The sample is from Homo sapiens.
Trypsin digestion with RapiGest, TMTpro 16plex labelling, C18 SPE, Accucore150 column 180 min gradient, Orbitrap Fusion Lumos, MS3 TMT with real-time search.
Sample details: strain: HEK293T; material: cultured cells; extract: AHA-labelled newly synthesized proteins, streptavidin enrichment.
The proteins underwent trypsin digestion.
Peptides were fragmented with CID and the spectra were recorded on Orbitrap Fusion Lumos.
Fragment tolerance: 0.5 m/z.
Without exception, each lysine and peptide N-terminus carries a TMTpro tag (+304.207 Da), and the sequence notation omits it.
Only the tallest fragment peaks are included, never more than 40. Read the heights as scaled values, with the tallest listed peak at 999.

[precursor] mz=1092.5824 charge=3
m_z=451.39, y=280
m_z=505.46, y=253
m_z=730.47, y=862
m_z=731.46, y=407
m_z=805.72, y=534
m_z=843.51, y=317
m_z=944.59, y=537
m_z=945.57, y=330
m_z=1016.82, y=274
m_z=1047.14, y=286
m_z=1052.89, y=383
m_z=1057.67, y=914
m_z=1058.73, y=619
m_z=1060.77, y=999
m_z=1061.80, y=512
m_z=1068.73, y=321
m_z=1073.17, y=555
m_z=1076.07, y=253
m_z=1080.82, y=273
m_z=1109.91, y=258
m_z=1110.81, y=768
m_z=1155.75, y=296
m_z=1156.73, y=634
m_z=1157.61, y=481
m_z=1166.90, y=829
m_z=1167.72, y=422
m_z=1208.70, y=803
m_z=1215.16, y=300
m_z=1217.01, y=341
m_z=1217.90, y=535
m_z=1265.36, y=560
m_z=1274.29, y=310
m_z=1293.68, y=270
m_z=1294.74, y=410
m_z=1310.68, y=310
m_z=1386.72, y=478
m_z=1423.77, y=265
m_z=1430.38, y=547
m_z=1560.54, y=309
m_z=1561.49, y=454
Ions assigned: y(7) (730.47), y(8) +L (843.51), y(9) +T (944.59), y(10) +I (1057.67), y(11) +V (1156.73), y(12) +H (1293.68), b(2) +IS (505.46), b(8) (1155.75), b(15)^2 (1060.77), b(16)^2 +V (1109.91), b(17)^2 +I (1166.90), b(18)^2 +T (1217.01), y(7) isotope (731.46), y(9) isotope (945.57), y(10) isotope (1058.73), y(11) isotope (1157.61)
Peptide call: ISPPVDLEYQYMLEHVITLPSAAQTR
Confidence in the match: 0.90
Other contenders: none found
Mods: only the fixed ones
Calculated mass: 3274.7232 Da
Mass error: +0.6 ppm
Cleavages seen: 8 of 25
Protein's organism: Homo sapiens
Residues the ladder does not order: I1-S2, P3-E8, Y9-E14, P20-R26